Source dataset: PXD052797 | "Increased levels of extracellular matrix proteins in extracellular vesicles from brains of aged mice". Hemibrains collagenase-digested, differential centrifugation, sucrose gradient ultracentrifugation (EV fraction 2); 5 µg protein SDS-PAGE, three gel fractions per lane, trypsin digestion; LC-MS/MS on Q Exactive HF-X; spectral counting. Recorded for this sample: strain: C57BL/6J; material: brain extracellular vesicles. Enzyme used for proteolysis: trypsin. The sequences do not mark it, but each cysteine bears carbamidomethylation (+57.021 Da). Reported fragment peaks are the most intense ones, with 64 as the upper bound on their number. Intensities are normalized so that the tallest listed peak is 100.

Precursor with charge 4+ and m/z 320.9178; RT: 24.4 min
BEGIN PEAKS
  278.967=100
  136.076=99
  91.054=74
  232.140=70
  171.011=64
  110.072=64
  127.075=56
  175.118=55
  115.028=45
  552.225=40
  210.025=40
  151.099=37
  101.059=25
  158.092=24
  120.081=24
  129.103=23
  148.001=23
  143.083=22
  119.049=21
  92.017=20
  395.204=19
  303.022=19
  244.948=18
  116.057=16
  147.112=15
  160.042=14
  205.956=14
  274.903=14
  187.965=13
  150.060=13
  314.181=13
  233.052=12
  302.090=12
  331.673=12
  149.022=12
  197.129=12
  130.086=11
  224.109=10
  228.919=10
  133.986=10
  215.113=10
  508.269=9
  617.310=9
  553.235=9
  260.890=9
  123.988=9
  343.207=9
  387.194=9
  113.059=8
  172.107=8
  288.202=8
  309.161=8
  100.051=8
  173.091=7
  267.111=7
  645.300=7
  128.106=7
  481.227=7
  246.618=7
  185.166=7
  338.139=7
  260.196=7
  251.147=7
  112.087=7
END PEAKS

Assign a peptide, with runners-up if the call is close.
GLHEAHQLYGR (near certain)

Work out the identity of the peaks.
110.072 -> immonium H, 112.087 -> immonium R-NH3, 136.076 -> immonium Y, 158.092 -> y1-NH3, 175.118 -> y1, 215.113 -> y2-NH3, 232.140 -> y2, 387.194 -> b7^2, 395.204 -> y3, 617.310 -> a6, 645.300 -> b6

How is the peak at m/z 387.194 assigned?
The ion at m/z 387.194 is b7^2, corresponding to the first 7 residues (GLHEAHQ), charge 2+.

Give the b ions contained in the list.
b6 and b7.

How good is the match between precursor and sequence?
m/z calculated: 320.9178. Resulting error: -0.1 ppm.

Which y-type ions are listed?
y1, y2 and y3.